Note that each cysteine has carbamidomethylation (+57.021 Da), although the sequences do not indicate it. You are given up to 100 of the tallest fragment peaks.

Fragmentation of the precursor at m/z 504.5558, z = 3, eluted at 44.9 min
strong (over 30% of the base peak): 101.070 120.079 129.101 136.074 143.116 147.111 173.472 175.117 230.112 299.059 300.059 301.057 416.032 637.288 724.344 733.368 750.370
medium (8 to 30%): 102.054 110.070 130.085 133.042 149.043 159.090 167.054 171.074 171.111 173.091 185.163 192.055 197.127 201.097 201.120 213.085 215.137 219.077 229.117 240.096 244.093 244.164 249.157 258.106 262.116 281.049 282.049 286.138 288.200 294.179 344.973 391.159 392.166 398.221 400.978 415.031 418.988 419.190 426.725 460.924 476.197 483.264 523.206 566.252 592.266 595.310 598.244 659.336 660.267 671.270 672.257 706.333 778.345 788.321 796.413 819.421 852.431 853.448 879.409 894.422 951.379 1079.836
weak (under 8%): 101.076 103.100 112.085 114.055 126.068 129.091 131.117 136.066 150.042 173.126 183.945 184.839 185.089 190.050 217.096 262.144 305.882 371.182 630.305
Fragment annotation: 175.117 y1 +R; 392.166 y3 +CG; 523.206 y4 +M; 660.267 y5 +H; 788.321 y6 +Q; 951.379 y7 +Y; 476.197 y7(2+); 671.270 y10(2+) +FNE; 171.111 b2 +AV; 143.116 a2; 391.159 internal-FNE; 101.070 Imm-Q; 102.054 Imm-E; 110.070 Imm-H; 112.085 Imm-R-17; 120.079 Imm-F; 133.042 Imm-C(cam); 136.074 Imm-Y
Call: AVFNEYQHMCGR
Est. probability: 0.99
Modified residues: only the fixed ones; Formula: C64H94N20O19S2; Matched intensity: 27%; Cleavages seen: 7 of 11; Residues the ladder does not order: A1-V2, F3-E5, C10-G11

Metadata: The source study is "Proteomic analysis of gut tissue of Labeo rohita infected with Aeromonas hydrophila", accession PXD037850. Organism of origin: Labeo rohita. Cleaved with trypsin. Spectra from Orbitrap Fusion, fragmentation method HCD.